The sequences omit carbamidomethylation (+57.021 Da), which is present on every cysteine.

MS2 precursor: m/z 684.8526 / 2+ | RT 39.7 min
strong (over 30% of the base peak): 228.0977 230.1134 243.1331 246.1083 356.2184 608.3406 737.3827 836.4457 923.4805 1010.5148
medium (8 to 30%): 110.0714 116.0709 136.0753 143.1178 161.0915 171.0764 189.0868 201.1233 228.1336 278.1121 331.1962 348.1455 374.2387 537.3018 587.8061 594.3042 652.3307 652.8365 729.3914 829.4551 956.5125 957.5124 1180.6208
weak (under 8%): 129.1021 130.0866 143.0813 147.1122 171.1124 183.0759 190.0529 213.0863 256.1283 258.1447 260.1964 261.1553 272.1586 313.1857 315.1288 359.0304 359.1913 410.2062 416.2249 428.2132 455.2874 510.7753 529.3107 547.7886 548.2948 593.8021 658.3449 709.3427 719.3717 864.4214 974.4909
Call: STGLSSVEAYNIK [0.99]
PTMs: none; Monoisotopic mass: 1367.6933 Da; Intensity explained: 59%; Cleavages seen: 11 of 12; Taxon: Homo sapiens; Measured neutral mass: 1367.691 Da; Residues whose order the peaks leave open: S1-T2
Assignments: 129.1021 = y1-H2O, 130.0866 = y1-NH3, 136.0753 = Y immonium, 143.1178 = int GL-CO, 147.1122 = y1, 161.0915 = a2, 171.0764 = b2-H2O, 171.1124 = int GL, 189.0868 = b2, 201.1233 = int LS, 228.0977 = b3-H2O, 228.1336 = int NI, 246.1083 = b3, 258.1447 = int GLS, 260.1964 = y2, 272.1586 = int TGL, 278.1121 = int YN, 331.1962 = a4, 359.1913 = b4, 374.2387 = y3, 428.2132 = b5-H2O, 537.3018 = y4, 608.3406 = y5, 719.3717 = y6-H2O, 737.3827 = y6, 836.4457 = y7, 923.4805 = y8, 1010.5148 = y9, 1180.6208 = y11

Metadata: The sample material stems from Homo sapiens. Peptides were fragmented with HCD.